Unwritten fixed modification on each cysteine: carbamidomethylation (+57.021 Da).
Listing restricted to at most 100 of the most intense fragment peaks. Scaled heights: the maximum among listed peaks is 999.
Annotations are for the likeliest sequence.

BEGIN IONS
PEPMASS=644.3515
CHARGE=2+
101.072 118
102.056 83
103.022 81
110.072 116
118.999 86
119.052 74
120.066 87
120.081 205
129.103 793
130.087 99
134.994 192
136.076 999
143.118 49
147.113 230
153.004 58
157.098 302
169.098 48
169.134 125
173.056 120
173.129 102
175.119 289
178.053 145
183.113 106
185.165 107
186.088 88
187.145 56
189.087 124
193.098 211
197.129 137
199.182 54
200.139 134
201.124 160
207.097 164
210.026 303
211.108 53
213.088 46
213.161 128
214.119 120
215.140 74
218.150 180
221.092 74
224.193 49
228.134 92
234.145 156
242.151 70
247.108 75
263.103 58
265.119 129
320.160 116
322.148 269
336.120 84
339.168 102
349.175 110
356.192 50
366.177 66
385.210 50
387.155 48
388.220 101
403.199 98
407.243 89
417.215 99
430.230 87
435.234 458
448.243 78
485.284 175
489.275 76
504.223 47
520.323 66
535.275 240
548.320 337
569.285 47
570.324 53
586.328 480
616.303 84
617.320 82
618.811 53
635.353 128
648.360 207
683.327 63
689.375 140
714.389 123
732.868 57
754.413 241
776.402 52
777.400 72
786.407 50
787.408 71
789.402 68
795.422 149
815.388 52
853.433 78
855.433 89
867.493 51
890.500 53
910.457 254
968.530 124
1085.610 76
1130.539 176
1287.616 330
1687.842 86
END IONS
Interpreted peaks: 136.08 -> imm. Y; 129.10 -> a2; 435.23 -> internal LPSH; 548.32 -> internal PSHII; 157.10 -> b2; 754.41 -> y7; 207.10 -> y2; 635.35 -> prec-H2O^2; 968.53 -> b9; 189.09 -> y2-H2O; 110.07 -> imm. H; 320.16 -> b3; 403.20 -> b4-H2O; 855.43 -> b8; 120.07 -> y1; 102.06 -> y1-H2O; 570.32 -> y5; 867.49 -> y8
Shortlist:
* VGYTLPSHIIST [0.95]
Precursor error: +1.1 ppm | Bond coverage: 9 of 11 | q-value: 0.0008 | Neutral mass: 1286.688 Da | Termini: one end was not made by the enzyme | Order taken from the database: V1-G2, P6-S7

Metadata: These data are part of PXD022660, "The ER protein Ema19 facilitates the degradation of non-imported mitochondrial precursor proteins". The study covers Chlamydomonas reinhardtii and Saccharomyces cerevisiae. Experimental condition: material: cell lysate; medium: full medium with 2% glucose; extract: GFP-Trap co-immunoprecipitation, on-bead tryptic digest. Digested with trypsin. Instrument | Q Exactive HF. Charge deconvolution was applied to those fragments whose charge was readable.